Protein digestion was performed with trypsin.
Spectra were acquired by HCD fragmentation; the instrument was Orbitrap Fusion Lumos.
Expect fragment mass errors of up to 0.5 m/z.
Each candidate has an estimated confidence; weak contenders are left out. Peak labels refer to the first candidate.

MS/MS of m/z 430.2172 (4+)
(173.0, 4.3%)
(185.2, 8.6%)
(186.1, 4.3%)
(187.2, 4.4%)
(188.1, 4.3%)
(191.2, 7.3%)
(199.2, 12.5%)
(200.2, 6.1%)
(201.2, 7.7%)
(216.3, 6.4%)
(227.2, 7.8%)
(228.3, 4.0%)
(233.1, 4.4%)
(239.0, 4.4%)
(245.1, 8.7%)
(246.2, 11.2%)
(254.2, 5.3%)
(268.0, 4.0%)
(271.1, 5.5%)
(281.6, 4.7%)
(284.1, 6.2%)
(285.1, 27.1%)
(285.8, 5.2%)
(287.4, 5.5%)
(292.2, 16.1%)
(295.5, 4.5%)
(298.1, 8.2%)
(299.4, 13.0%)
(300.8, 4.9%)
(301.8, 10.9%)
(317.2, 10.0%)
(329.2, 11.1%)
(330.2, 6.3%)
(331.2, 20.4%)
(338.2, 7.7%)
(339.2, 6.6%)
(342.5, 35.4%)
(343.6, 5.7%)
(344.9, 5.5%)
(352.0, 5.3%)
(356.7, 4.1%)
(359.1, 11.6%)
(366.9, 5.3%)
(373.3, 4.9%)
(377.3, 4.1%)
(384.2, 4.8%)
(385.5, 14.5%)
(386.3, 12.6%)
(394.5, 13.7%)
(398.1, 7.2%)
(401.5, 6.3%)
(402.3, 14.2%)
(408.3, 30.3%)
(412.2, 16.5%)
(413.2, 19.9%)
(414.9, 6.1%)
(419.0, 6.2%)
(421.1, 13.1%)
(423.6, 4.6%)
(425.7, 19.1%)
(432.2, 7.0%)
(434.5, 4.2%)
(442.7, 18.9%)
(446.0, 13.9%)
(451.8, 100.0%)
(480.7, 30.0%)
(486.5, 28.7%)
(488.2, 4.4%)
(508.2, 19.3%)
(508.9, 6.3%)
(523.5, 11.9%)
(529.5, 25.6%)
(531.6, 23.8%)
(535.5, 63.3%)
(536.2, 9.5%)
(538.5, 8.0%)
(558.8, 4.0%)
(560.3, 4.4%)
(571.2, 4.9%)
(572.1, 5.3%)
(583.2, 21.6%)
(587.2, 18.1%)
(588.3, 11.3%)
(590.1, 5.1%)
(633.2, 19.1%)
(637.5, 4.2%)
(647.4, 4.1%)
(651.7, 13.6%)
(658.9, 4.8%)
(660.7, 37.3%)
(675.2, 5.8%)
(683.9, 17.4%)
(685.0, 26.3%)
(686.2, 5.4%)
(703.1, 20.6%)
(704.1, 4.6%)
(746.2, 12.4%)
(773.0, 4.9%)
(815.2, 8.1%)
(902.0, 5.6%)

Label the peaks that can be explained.
ion	m/z
y5^2+	292.2
b5^2+ or y8^3+	301.8
y3	331.2
y6^2+	342.5
b3	398.1
y7^2+	408.3
precursor-H2O^4+	425.7
y4	446.0
y8^2+	451.8
y9^2+	508.2
y14^3+	535.5
y5	583.2
y11^2+	587.2
y12^2+	660.7
b6	703.1
b6 isotope	704.1
y7	815.2

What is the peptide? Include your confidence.
LFHFGTLSMTHDGVR [0.99]

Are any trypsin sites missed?
Zero.

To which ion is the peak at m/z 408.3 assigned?
The ion y7^2+ gives the peak at m/z 408.3; it corresponds to the last 7 residues (MTHDGVR), charge 2+.

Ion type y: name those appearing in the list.
y3, y4, y5, y6, y7, y8, y9, y11, y12 and y14.